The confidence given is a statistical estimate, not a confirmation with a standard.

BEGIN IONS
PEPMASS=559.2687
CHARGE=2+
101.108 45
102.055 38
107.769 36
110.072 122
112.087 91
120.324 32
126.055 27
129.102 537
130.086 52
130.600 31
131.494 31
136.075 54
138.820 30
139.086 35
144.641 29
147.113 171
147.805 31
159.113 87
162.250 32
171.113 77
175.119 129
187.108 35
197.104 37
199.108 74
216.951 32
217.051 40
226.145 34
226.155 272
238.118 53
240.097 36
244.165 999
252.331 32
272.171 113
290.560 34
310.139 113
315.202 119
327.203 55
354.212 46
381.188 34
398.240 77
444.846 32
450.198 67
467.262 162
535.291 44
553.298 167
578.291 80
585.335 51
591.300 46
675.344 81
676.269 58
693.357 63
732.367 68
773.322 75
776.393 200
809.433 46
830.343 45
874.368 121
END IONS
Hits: {"TPKAS(ph)PPDPK": "99%"}
Mods: phosphorylation on S5; Chemical formula: C46H77N12O18P; Calculated mass: 1116.5216 Da; Bonds covered: 6 of 9; From protein: Protein MCM10 homolog (MCM10, Q7L590); Species: Homo sapiens; Neutral mass: 1116.523 Da; Order not fixed by the main ion series: T1-P2, P6-D8
Assignments:
| m/z | ion |
|---|---|
| 101.108 | immonium K |
| 129.102 | y1-H2O |
| 130.086 | y1-NH3 |
| 147.113 | y1 |
| 171.113 | a2 |
| 199.108 | b2 |
| 226.155 | y2-H2O |
| 244.165 | y2 |
| 310.139 | internal PPD |
| 327.203 | b3 |
| 398.240 | b4 |
| 467.262 | b5-H3PO4 |
| 535.291 | y5-H2O |
| 553.298 | y5 |
| 693.357 | y7-H3PO4 |
| 773.322 | y7-H2O |
| 776.393 | b8-H3PO4 |
| 874.368 | b8 |

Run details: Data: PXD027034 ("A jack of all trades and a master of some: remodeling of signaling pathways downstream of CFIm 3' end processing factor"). Species of origin: Homo sapiens. Data acquired on Q Exactive HF.